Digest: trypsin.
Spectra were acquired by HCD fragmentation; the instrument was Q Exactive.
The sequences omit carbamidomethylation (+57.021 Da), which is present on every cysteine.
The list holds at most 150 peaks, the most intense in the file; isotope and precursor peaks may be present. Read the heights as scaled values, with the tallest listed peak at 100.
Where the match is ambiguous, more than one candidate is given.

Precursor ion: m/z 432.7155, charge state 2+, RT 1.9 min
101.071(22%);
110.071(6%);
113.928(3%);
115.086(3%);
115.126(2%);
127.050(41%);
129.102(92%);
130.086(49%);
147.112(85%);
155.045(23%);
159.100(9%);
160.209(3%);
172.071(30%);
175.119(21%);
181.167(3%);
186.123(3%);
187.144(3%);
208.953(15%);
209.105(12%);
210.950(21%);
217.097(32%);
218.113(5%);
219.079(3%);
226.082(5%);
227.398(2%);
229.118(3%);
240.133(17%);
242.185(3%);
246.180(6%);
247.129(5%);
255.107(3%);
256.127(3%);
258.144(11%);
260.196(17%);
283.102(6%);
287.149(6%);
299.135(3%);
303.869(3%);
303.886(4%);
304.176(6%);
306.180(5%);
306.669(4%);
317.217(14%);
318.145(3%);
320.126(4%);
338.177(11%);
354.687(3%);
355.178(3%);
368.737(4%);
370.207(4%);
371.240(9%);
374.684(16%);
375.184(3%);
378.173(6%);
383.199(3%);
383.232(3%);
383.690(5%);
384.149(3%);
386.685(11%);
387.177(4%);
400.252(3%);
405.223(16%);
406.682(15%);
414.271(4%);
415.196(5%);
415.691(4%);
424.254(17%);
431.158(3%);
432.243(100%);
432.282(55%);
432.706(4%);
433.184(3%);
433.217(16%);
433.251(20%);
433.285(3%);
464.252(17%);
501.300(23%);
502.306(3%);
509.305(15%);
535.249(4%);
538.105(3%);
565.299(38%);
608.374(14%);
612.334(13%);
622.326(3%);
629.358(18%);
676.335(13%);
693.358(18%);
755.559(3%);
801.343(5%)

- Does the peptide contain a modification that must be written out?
  Yes. The peptide carries the following: oxidation on M5.

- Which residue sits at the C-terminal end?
  Lysine (K).

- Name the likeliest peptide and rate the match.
  GNQTM(ox)AVK
P(correct): 99%
Other candidates: none

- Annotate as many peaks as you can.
  147.11 (y1) | 246.18 (y2) | 317.22 (y3) | 464.25 (y4) | 565.30 (y5) | 693.36 (y6) | 172.07 (b2) | 129.10 (y1-18) | 130.09 (y1-17) | 400.25 (y4-64) | 501.30 (y5-64) | 629.36 (y6-64) | 676.34 (y6-17) | 338.18 (y6-18(2+)) | 155.05 (b2-17) | 283.10 (b3-17) | 384.15 (b4-17) | 318.15 (internal M(ox)AV) | 320.13 (internal TM(ox)A) | 101.07 (immonium Q) | 502.31 (y5-64 iso1)

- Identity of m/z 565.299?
  m/z 565.299 is identified as y5, representing the last 5 residues (TMAVK), charge 1+.

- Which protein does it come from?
  Pleckstrin homology domain-containing family A member 5 (PLEKHA5, Q9HAU0), residues 1080 to 1087.

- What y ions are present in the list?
  y1, y2, y3, y4, y5 and y6.

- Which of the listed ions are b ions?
  b2.